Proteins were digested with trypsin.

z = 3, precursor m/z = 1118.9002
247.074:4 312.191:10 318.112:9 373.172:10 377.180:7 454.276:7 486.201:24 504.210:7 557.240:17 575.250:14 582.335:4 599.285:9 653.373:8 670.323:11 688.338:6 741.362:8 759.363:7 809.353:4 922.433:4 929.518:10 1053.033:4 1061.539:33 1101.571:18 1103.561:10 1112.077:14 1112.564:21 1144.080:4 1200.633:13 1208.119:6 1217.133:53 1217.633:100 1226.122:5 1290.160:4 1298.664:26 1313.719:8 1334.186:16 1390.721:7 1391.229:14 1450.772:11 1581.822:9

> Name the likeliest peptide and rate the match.
ASVDMAIAYPITPQSEVMHLVGDIYAQGHIK
Est. probability: 99%

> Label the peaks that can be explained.
454.276 y4
582.335 y5 +Q
653.373 y6 +A
929.518 y8 +IY
1101.571 y10 +GD
1200.633 y11 +V
1313.719 y12 +L
1450.772 y13 +H
1581.822 y14 +M
1061.539 y19^2+
1217.133 y22^2+ +PIT
1298.664 y23^2+ +Y
1334.186 y24^2+ +A
1390.721 y25^2+ +I
373.172 b4
504.210 b5 +M
575.250 b6 +A
688.338 b7 +I
759.363 b8 +A
922.433 b9 +Y
1053.033 y19-17^2+
1103.561 y20-17^2+
1208.119 y22-18^2+
1290.160 y23-17^2+
486.201 b5-18
557.240 b6-18
670.323 b7-18
741.362 b8-18
247.074 int. DM
312.191 int. PIT
318.112 int. DMA
1217.633 y22^2+ isotope
1391.229 y25^2+ isotope